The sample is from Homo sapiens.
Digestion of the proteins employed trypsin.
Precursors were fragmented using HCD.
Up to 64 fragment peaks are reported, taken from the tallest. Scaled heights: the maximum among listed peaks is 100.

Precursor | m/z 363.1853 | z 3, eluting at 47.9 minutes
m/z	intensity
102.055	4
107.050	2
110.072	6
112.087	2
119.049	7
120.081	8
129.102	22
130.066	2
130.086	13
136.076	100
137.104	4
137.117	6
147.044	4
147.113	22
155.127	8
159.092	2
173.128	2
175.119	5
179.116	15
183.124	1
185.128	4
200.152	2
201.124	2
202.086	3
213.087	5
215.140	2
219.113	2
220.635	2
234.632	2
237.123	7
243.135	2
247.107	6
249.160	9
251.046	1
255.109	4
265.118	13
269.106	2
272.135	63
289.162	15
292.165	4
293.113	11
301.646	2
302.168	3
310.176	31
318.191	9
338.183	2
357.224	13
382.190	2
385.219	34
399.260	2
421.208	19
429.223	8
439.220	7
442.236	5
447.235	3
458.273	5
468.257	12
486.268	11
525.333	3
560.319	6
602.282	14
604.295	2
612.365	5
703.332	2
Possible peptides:
- RDITYEYK (99%)
Formula: C49H74N12O16
Intensity explained: 71%
Bond coverage: 6 of 7
Protein: Protein-glutamine gamma-glutamyltransferase 4 (TGM4, P49221)
Residues: 432-439
Neutral mass: 1086.534 Da
Residues whose order the peaks leave open: R1-D2
Peak annotations: imm E (102.055); imm R-17 (112.087); y1-18 (129.102); y1-17 (130.086); imm Y (136.076); y1 (147.113); int(IT) (215.140); b4-18^2+ (234.632); int(TY-28) (237.123); int(TY-18) (247.107); b2-17 (255.109); int(TY) (265.118); b2 (272.135); y2-18 (292.165); int(YE) (293.113); y4^2+ (301.646); y2 (310.176); a3 (357.224); b3 (385.219); y3-18 (421.208); y3 (439.220); a4 (458.273); b4-18 (468.257); b4 (486.268); y4 (602.282); y5 (703.332)